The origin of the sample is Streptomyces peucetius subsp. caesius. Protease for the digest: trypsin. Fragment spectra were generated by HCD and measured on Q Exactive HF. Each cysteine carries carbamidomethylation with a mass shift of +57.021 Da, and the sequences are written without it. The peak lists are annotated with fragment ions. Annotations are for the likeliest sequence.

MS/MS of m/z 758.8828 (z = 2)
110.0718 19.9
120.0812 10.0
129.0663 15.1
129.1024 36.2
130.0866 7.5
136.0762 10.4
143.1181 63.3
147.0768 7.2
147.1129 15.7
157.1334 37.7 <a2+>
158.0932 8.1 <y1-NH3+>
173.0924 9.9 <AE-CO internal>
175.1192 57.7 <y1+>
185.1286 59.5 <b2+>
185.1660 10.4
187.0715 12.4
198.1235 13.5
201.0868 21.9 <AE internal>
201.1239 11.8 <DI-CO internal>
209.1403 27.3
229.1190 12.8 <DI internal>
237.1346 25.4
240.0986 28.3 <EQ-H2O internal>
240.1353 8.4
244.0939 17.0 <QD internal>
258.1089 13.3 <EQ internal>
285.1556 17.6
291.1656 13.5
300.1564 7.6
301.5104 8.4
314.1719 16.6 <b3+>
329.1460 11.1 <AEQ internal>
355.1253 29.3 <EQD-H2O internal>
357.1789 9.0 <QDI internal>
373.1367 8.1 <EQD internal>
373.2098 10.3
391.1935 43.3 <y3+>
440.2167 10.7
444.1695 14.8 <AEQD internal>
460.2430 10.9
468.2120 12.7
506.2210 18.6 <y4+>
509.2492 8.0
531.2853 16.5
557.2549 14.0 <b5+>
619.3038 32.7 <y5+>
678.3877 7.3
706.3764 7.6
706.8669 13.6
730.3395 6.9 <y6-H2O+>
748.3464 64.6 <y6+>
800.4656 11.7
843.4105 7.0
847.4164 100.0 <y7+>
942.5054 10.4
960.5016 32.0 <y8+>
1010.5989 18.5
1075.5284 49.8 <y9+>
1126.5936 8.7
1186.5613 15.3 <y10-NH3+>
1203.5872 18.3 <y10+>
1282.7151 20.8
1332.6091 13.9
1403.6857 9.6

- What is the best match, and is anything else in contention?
  #1 IAEQDIVELDSER, 99%

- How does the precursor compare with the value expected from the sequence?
  Referenced to the computed m/z of 758.8781, the error is +6.2 ppm.

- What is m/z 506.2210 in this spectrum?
  The annotation at m/z 506.2210 is y4+, which stands for the last 4 residues (DSER), charge 1+.

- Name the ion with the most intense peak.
  The annotation at m/z 847.4164 is y7+, which stands for the last 7 residues (VELDSER), charge 1+.

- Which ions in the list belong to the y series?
  y1, y3, y4, y5, y6, y7, y8, y9 and y10.